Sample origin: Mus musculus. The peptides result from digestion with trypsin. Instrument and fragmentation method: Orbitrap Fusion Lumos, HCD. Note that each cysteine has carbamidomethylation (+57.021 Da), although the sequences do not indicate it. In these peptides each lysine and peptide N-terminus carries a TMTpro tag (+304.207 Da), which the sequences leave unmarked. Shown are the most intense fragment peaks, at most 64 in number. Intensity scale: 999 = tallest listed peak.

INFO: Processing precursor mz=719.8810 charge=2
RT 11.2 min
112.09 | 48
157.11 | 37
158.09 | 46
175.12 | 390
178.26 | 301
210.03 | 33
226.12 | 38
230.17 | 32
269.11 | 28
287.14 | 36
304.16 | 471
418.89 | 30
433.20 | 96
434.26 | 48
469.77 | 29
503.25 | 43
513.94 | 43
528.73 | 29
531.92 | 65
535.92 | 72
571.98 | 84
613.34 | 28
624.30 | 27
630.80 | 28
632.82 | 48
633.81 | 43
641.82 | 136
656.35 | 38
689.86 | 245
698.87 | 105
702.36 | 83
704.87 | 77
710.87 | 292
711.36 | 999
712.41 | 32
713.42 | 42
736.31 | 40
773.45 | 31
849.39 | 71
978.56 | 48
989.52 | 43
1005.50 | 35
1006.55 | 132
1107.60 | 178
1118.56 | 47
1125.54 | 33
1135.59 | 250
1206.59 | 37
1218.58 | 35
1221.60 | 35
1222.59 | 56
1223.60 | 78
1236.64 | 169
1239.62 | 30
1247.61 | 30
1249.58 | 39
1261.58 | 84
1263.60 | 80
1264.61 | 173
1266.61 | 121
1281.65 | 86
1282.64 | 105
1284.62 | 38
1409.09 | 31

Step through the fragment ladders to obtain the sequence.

The precursor appears at m/z 719.8810 with charge 2+; its neutral mass is 1437.747 Da.

The y ions, taken from the C-terminus, build up from water plus a proton (19.018):
y1 175.12: +156.10 = R
y2 304.16: +129.04 = E
y3 433.20: +129.04 = E
y? 736.31: +303.11 = an open gap
y? 849.39: +113.08 = L/I
y? 1005.50: +156.11 = R
Whole peptide (MH+) minus the last y ion: 433.25 = E with the terminal +304.21

From a start of one proton (1.007), the b ions read from the N-terminal end:
b1 434.26: +433.25 = E with the terminal +304.21
b? 1006.55: +572.29 = an open gap
b? 1135.59: +129.04 = E
Going from the last b ion to the whole peptide (MH+ minus water): 285.15 = possibly E + R, or V + W (order not shown)

These steps get as far as ERL[303.11 Da]EER, leaving the gaps open. L is written for L/I.

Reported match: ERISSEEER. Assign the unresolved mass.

Gap 303.11 -> SSE (303.107)
The whole peptide comes to 1437.738 Da, against 1437.747 measured.

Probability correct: 0.98
Interpreted peaks: 112.09 = imm. R-NH3, 157.11 = y1-H2O, 158.09 = y1-NH3, 175.12 = y1, 287.14 = y2-NH3, 304.16 = y2, 433.20 = y3, 434.26 = b1, 503.25 = y8^2+, 624.30 = b8-NH3^2+, 632.82 = b8^2+, 710.87 = precursor-H2O^2+, 711.36 = precursor-NH3^2+, 736.31 = y6, 773.45 = b4-NH3, 849.39 = y7, 978.56 = a6, 989.52 = b6-NH3, 1005.50 = y8, 1006.55 = b6, 1107.60 = a7, 1118.56 = b7-NH3, 1135.59 = b7, 1247.61 = b8-NH3